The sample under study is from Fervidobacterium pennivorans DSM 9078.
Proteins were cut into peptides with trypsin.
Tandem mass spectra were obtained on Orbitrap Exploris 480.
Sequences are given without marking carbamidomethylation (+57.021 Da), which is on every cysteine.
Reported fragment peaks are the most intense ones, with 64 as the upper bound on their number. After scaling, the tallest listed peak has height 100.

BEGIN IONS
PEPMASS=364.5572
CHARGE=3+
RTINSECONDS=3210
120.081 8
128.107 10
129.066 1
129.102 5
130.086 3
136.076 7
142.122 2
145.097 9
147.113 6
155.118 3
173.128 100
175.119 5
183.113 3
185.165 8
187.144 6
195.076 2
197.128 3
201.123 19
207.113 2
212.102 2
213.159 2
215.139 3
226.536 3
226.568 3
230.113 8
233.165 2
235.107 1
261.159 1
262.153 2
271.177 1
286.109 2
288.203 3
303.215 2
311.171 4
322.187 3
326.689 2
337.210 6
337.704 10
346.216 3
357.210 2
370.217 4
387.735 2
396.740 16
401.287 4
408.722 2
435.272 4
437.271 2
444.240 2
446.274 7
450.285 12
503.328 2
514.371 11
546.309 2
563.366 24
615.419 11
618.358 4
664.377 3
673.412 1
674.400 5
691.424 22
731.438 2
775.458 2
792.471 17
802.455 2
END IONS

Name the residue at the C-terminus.
Lysine (K).

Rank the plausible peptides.
SLVTQIFRK (confident, 99%)

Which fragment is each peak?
{"Imm-F": 120.081, "y1-H2O": 129.102, "y1-NH3": 130.086, "y1": 147.113, "a2": 173.128, "b2-H2O": 183.113, "internal LV-CO": 185.165, "b2": 201.123, "internal TQ-H2O": 212.102, "internal LV": 213.159, "internal TQ": 230.113, "internal IF-CO": 233.165, "internal IF": 261.159, "y2": 303.215, "y5-NH3++": 337.704, "y5++": 346.216, "y6-H2O++": 387.735, "y6++": 396.740, "y7-H2O++": 437.271, "y7++": 446.274, "y3": 450.285, "y4": 563.366, "y5-NH3": 674.400, "y5": 691.424, "y6": 792.471}

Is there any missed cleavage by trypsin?
The number of missed sites is 1: after R8.

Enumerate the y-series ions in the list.
y1, y2, y3, y4, y5, y6 and y7.

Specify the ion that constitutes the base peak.
Peak at m/z 173.128, assigned a2: the first 2 residues (SL), charge 1+, minus CO.

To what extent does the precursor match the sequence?
A theoretical m/z of 364.5572 puts the error at -0.1 ppm.